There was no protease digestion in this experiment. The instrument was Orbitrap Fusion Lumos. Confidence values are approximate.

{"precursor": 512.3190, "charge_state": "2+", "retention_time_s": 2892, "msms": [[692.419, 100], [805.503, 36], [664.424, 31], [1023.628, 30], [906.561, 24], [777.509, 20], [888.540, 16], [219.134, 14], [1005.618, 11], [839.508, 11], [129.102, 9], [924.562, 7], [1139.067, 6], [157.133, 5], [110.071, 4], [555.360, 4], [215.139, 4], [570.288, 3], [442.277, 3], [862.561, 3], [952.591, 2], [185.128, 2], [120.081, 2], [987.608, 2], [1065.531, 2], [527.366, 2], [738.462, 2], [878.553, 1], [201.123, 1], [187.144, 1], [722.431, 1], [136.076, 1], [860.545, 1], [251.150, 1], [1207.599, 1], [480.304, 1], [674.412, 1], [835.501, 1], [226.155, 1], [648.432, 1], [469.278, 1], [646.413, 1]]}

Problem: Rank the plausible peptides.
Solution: ALTRLHITV
Confidence in the match: 0.99

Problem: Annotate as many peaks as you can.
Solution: y2 (219.134), y4 (469.278), y6 (738.462), y7 (839.508), y8 (952.591), b2 (185.128), b4 (442.277), b5 (555.360), b6 (692.419), b7 (805.503), y2-H2O (201.123), b6-H2O (674.412), b8-H2O (888.540), a2 (157.133), a5 (527.366), a6 (664.424), a7 (777.509), precursor (1023.628), int LT-CO (187.144), int LT (215.139), int LH (251.150), H immonium (110.071)

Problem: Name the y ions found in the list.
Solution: y2, y4, y6, y7 and y8.